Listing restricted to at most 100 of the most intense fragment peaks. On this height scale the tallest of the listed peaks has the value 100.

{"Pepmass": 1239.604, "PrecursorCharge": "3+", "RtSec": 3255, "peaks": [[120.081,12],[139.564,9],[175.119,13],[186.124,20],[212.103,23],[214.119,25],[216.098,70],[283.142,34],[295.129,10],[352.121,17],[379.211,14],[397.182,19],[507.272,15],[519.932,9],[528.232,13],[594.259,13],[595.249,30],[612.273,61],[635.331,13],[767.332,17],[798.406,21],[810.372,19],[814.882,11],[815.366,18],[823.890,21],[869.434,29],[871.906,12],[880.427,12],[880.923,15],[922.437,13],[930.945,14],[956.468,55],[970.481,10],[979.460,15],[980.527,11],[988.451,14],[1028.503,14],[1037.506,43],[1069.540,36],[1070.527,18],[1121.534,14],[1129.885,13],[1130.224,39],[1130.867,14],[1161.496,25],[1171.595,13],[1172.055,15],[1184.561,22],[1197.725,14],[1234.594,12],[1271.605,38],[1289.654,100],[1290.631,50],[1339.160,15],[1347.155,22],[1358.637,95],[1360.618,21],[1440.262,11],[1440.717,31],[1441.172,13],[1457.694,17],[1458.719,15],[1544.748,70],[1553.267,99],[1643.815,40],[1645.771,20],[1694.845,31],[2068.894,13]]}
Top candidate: NTNPNAPESVDPQFLLTNVVSVSSDLSAYQQGFR with a sodium ion in place of a proton (+21.982 Da); the site is not settled
Confidence: strong, 90%
Source protein: Lipoprotein (Celly_1372, F0RHT5) | Residues: 29-62 | Taxon: Cellulophaga lytica
Peak labels:
175.119 y1+ +R
379.211 y3+ +GF
507.272 y4+ +Q
635.331 y5+ +Q
869.434 y7+ +AY
956.468 y8+ +S
1069.540 y9+ +L
1184.561 y10+ +D
1271.605 y11+ +S
1358.637 y12+ +S
1457.694 y13+ +V
1544.748 y14+ +S
1643.815 y15+ +V
1347.155 y24++
1553.267 y28++
1645.771 y30++ +NA
1129.885 y31+++ +P
216.098 b2+ +NT
612.273 b6+
1161.496 b11+
970.481 y18-H2O++
594.259 b6-H2O+
595.249 b6-NH3+
186.124 NV-CO internal
212.103 NP internal
214.119 NV internal
283.142 PNA internal
397.182 NPNA internal
120.081 immonium F
1130.224 y31+++ M+1

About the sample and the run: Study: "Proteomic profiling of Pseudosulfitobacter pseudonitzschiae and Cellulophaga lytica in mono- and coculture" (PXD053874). The study covers Cellulophaga lytica and Pseudosulfitobacter pseudonitzschiae. Experimental condition: material: cells from agar colonies; medium: RMAR agar (1.2% agar). Protease: trypsin. Spectra were recorded on Orbitrap Exploris 480 using HCD fragmentation.